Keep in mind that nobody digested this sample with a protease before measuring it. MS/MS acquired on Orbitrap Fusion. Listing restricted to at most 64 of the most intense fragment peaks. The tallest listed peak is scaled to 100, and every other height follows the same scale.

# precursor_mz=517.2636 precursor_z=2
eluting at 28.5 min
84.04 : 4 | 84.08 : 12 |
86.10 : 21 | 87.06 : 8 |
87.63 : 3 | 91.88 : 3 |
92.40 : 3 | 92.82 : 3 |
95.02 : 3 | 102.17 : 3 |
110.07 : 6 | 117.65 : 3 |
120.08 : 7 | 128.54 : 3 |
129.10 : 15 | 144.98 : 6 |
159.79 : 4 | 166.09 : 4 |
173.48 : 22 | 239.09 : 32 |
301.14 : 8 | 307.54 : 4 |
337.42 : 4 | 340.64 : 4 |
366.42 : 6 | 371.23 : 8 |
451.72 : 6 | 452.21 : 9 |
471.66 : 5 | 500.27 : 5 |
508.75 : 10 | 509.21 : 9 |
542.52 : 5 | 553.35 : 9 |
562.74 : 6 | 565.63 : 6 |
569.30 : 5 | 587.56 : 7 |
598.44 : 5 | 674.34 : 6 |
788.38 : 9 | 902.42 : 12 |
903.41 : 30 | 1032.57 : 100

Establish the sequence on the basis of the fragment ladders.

Since the precursor at m/z 517.2636 has charge 2+, its neutral mass is 1032.513 Da.

The b-ion series, read from the N-terminus, with a start of 1.007 (one proton):
b ion 371.23: +370.22 = an unread stretch
b ion 500.27: +129.04 = E
b ion 674.34: +174.07 = a gap consistent with S + S
b ion 788.38: +114.04 = N
b ion 902.42: +114.04 = N
Taking water and the last b ion from MH+ leaves 113.09 = L/I

Combined: [gap 370.22]E[gap 174.07]NNL. These steps give only the mass of each gap. Each L may be isoleucine.

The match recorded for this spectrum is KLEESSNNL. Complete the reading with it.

- KLE: calculated 370.222, observed 370.22
- SS: calculated 174.064, observed 174.07
Calculated mass 1032.509 Da; observed 1032.513 Da.

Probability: 0.99
Peaks accounted for: 84.04 is E-18 immonium; 84.08 is K-17 immonium; 86.10 is L/I immonium; 87.06 is N immonium; 371.23 is b3; 451.72 is b8(2+); 500.27 is b4; 508.75 is p-17(2+); 569.30 is b5-18; 674.34 is b6; 788.38 is b7; 902.42 is b8